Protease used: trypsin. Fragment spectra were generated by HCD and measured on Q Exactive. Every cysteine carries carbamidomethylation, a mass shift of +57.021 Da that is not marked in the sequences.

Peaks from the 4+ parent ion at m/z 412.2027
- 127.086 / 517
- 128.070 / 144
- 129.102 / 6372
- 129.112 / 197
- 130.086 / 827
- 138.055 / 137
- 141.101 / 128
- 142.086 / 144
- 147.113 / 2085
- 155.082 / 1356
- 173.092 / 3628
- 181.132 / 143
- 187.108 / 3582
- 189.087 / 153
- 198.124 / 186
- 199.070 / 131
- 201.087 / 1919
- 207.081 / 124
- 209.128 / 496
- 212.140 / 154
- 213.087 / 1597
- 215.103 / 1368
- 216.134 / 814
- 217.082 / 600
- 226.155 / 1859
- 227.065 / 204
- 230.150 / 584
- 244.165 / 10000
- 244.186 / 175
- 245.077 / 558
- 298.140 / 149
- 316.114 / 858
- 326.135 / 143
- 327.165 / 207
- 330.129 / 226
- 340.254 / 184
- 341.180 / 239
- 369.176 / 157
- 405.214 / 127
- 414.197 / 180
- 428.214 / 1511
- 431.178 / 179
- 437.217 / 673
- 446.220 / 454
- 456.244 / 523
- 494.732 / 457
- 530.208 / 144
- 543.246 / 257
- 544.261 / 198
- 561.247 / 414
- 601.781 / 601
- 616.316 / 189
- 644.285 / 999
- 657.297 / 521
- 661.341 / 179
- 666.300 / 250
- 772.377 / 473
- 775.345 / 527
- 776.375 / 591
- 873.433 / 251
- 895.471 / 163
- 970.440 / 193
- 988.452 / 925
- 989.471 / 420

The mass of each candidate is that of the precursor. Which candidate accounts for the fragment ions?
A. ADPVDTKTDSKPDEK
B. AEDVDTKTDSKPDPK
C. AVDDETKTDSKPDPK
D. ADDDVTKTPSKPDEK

The answer is B. Match counts for b and y ions: 1 for A, 7 for B, 4 for C and 1 for D.

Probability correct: 99%
Labelled peaks:
129.102: y1-H2O
130.086: y1-NH3
147.113: y1
173.092: a2
201.087: b2
226.155: y2-H2O
244.165: y2
316.114: b3
330.129: int(DVD)
341.180: y3-H2O
428.214: int(DSKP)
431.178: int(DVDT)
456.244: y4
530.208: b5
616.316: y11 2+